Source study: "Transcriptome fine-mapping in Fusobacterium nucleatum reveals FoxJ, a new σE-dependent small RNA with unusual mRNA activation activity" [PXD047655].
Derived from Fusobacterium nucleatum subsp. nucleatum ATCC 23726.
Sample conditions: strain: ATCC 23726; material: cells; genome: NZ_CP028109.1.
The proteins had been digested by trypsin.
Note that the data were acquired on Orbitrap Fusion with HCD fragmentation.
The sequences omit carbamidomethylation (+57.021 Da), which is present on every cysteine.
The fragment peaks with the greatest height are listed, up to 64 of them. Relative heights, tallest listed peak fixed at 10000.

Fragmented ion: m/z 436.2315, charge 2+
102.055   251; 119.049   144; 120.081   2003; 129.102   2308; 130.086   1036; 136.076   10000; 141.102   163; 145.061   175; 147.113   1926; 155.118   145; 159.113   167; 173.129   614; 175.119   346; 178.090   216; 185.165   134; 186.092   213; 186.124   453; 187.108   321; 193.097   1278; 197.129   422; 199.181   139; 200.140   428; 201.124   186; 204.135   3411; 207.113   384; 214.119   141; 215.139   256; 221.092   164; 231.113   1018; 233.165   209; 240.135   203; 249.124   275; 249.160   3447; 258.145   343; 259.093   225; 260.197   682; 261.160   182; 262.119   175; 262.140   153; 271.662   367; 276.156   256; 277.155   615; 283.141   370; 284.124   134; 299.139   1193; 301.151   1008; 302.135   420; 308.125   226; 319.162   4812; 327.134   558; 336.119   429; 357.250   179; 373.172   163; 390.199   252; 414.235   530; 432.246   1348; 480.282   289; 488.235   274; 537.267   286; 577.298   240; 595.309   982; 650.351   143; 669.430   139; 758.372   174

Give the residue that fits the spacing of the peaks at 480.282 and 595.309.
The gap amounts to 115.027; the matching residue is aspartate (D) at residue mass 115.027.

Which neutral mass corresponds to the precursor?
(m/z − 1.00728) × 2 = 870.448 Da.

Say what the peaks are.
m/z 147.113: y(1) +K
m/z 480.282: y(4) +FSV
m/z 595.309: y(5) +D
m/z 758.372: y(6) +Y
m/z 277.155: b(2) +IY
m/z 129.102: y(1)-H2O
m/z 130.086: y(1)-NH3
m/z 577.298: y(5)-H2O
m/z 249.160: a(2)
m/z 159.113: internal SV-CO
m/z 187.108: internal SV
m/z 120.081: Imm-F
m/z 136.076: Imm-Y

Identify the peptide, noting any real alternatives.
IYDFSVK (confidence 95%)

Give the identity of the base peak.
m/z 136.076 is labelled Imm-Y, which refers to the immonium ion of tyrosine.

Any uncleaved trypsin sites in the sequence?
Count: 0.

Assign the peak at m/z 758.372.
The ion y(6) accounts for m/z 758.372: the last 6 residues (YDFSVK), charge 1+.

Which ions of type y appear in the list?
y1, y4, y5 and y6.